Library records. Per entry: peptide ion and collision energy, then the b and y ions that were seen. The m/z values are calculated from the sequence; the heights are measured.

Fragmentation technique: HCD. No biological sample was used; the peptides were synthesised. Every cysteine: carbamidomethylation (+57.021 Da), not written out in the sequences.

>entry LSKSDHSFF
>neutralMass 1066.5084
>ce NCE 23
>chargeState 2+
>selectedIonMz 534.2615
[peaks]
166.0863,37 y1+
201.1234,17 b2+
313.1547,20 y2+
378.1878,23 b7++
400.1867,5 y3+
434.2034,46 y7++
451.7220,100 b8++
477.7194,45 y8++
537.2456,5 y4+
668.3362,22 b6+
739.3046,25 y6+
755.3682,31 b7+
867.3995,19 y7+
902.4366,17 b8+
954.4316,25 y8+

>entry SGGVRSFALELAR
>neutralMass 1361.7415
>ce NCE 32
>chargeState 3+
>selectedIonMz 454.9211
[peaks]
145.0608,13 b2+
175.1190,27 y1+
202.0822,3 b3+
229.1295,10 b5++
246.1561,23 y2+
301.1870,3 y5++
359.2401,60 y3+
381.6983,2 b8++
457.2518,6 b5+
488.2827,100 y4+
531.8063,8 y9++
544.2838,7 b6+
581.3406,6 y10++
601.3668,51 y5+
609.8513,59 y11++
638.3621,65 y12++
672.4039,16 y6+
691.3522,26 b7+
762.3893,77 b8+
819.4723,2 y7+
875.4734,14 b9+
906.5043,6 y8+
1004.5160,6 b10+

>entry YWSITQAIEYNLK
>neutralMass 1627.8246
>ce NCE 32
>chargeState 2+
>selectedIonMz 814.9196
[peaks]
147.1128,33 y1+
260.1969,13 y2+
350.1499,87 b2+
374.2398,27 y3+
437.1819,38 b3+
537.3031,50 y4+
651.3137,4 b5+
666.3457,52 y5+
733.3879,4 y12++
779.4298,32 y6+
850.4669,55 y7+
978.5255,23 y8+
1079.5731,88 y9+
1192.6572,26 y10+
1279.6892,100 y11+
1465.7686,5 y12+

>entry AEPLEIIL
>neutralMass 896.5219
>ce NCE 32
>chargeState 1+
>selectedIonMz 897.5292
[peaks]
201.0870,14 b2+
245.1860,11 y2+
298.1397,21 b3+
411.2238,29 b4+
540.2664,100 b5+
653.3505,79 b6+
697.4495,16 y6+

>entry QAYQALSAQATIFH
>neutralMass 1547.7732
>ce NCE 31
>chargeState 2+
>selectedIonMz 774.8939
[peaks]
156.0768,100 y1+
200.1030,61 b2+
303.1452,72 y2+
363.1663,81 b3+
416.2292,18 y3+
491.2249,10 b4+
517.2769,20 y4+
562.2620,11 b5+
588.3140,23 y5+
675.3461,6 b6+
716.3726,12 y6+
787.4097,26 y7+
833.4152,6 b8+
874.4418,72 y8+
987.5258,47 y9+
1058.5629,43 y10+
1186.6215,12 y11+
1349.6848,15 y12+

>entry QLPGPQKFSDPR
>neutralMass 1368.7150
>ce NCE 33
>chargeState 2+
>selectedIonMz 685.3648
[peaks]
175.1190,7 y1+
242.1499,3 b2+
272.1717,100 y2+
487.7563,1 y8++
564.7935,8 y10++
621.2991,2 y5+
749.3940,1 y6+
974.5054,1 y8+
1031.5269,2 y9+
1098.5579,6 b10+
1128.5796,13 y10+

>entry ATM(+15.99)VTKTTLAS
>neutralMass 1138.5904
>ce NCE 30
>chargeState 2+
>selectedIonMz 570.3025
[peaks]
106.0499,57 y1+
173.0921,36 b2+
177.0870,100 y2+
290.1711,4 y3+
320.1275,62 b3+
375.1967,7 b7++
419.1959,34 b4+
425.7206,11 b8++
482.2626,22 b9++
484.2601,9 y9++
492.2664,7 y5+
520.2436,24 b5+
534.7839,15 y10++
620.3614,26 y6+
648.3385,7 b6+
721.4091,77 y7+
749.3862,15 b7+
820.4775,66 y8+
850.4339,42 b8+
963.5179,42 b9+
967.5129,32 y9+

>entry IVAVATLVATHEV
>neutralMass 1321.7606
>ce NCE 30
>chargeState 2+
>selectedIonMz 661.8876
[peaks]
118.0863,5 y1+
213.1598,94 b2+
284.1969,100 b3+
383.2653,18 b4+
384.1878,34 y3+
454.3024,6 b5+
485.2354,27 y4+
555.3501,8 b6+
556.2725,38 y5+
605.3455,3 y12++
655.3409,37 y6+
668.4341,4 b7+
768.4250,20 y7+
869.4727,41 y8+
940.5098,68 y9+
1039.5782,25 y10+
1110.6154,72 y11+
1209.6837,6 y12+

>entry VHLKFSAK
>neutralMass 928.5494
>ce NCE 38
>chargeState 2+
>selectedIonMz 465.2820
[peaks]
147.1128,38 y1+
218.1499,18 y2+
237.1346,100 b2+
305.1819,38 y3+
350.2187,21 b3+
415.7478,45 y7++
452.2504,48 y4+
580.3453,37 y5+
625.3820,4 b5+
693.4294,57 y6+
830.4883,5 y7+

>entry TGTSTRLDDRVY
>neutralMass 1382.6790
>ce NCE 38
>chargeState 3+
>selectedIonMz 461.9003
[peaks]
159.0764,51 b2+
182.0812,21 y1+
260.1241,4 b3+
281.1496,6 y2+
437.2507,39 y3+
468.7485,7 y7++
519.2723,17 y8++
552.2776,70 y4+
562.7884,57 y9++
604.3049,8 b6+
613.3122,56 y10++
641.8229,100 y11++
667.3046,18 y5+
780.3887,24 y6+

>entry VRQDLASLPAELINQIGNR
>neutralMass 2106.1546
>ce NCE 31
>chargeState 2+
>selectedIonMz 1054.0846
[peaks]
175.1190,26 y1+
256.1768,12 b2+
289.1619,3 y2+
346.1833,14 y3+
384.2354,5 b3+
459.2674,8 y4+
499.2623,100 b4+
587.3260,6 y5+
590.8196,4 b11++
612.3464,11 b5+
647.3617,2 b12++
669.3804,2 y12++
683.3835,8 b6+
701.3689,11 y6+
760.9252,2 b14++
770.4155,12 b7+
814.4530,4 y7+
824.9545,3 b15++
883.4996,36 b8+
927.5370,19 y8+
1004.5504,5 y18++
1051.5895,5 b10+
1127.6167,4 y10+
1180.6321,20 b11+
1224.6696,63 y11+
1293.7162,7 b12+
1337.7535,12 y12+
1406.8002,6 b13+
1424.7856,16 y13+
1495.8228,16 y14+
1520.8431,5 b14+
1608.9067,41 y15+
1648.9017,4 b15+
1723.9337,3 y16+
1851.9923,8 y17+
1933.0502,5 b18+

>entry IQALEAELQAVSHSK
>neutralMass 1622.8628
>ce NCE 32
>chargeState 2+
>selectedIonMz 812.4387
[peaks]
147.1128,3 y1+
234.1448,11 y2+
242.1499,90 b2+
313.1870,100 b3+
371.2037,16 y3+
426.2711,8 b4+
458.2358,49 y4+
555.3137,4 b5+
557.3042,16 y5+
599.8068,2 y11++
626.3508,5 b6+
628.3413,28 y6+
656.3488,6 y12++
691.8674,7 y13++
739.3859,9 b14++
755.3934,10 b7+
755.8966,5 y14++
756.3999,25 y7+
868.4775,2 b8+
869.4839,35 y8+
998.5266,33 y9+
1069.5636,58 y10+
1198.6062,59 y11+
1311.6903,37 y12+
1382.7274,67 y13+